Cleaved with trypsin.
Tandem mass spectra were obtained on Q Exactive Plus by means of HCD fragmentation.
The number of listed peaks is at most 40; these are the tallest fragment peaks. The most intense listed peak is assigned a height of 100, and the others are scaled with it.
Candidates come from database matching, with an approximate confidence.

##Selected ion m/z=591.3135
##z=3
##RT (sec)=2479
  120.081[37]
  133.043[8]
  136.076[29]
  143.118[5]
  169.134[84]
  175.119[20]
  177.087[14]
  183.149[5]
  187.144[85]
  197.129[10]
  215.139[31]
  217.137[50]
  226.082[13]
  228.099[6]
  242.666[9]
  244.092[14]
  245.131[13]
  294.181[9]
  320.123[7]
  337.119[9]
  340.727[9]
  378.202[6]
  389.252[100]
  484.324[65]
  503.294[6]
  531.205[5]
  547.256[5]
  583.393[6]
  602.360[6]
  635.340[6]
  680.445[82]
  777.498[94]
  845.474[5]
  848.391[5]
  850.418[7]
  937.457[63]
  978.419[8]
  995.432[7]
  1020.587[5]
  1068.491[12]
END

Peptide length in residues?
Number of residues: 16.

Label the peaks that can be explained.
175.12 y1+ +R
484.32 y4+ +PLV
242.67 y4++
583.39 y5+ +V
680.45 y6+ +P
340.73 y6++
777.50 y7+ +P
389.25 y7++
1020.59 y9+ +NE
215.14 b2+ +TL
378.20 b3+ +Y
995.43 b9+
197.13 b2-H2O+
187.14 a2+
226.08 int EN-H2O
244.09 int EN
294.18 int PPV
136.08 immonium Y

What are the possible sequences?
TLYSSAENEPPVPLVR
How sure: firm, 99%

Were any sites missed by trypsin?
None.

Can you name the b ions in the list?
b2, b3 and b9.